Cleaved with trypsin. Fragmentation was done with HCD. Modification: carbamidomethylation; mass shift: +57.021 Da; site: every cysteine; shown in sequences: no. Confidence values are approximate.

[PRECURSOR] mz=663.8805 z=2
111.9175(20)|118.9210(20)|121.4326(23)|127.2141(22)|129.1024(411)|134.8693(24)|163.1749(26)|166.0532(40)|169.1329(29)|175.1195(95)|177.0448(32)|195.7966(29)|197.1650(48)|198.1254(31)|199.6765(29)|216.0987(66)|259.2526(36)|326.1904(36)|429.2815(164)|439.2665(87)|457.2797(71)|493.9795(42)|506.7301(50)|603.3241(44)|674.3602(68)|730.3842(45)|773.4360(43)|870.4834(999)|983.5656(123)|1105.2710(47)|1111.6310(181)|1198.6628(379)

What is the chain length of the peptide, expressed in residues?
The peptide is 12 residues long.

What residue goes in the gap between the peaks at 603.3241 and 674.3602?
Delta = 71.0361; match: alanine (A) (residue mass 71.0371).

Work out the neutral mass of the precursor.
Take the m/z, subtract 1.00728, multiply what remains by 2, and you get 1325.746 Da.

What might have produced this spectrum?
{"KSGALPVAWLER": "99%"}

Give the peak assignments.
870.48 (y7), 1198.66 (y11), 1111.63 (y10), 429.28 (a5), 983.57 (y8), 175.12 (y1), 439.27 (b5-H2O), 457.28 (b5), 674.36 (y5), 216.10 (int(SGA)), 603.32 (y4), 773.44 (y6), 198.13 (b2-H2O)

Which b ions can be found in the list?
b5.